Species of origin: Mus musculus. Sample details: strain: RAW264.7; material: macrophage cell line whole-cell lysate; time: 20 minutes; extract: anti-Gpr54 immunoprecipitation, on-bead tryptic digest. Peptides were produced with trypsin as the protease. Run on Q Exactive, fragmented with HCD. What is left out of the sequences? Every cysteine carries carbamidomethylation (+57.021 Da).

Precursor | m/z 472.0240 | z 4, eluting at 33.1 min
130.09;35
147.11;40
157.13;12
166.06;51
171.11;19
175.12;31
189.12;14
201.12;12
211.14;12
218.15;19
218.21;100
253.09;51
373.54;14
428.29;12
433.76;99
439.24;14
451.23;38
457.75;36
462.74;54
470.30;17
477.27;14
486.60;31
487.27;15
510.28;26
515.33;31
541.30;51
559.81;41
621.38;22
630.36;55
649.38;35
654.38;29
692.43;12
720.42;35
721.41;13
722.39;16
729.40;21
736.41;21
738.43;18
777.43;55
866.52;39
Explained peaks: no ion series assigned
Hits: unassigned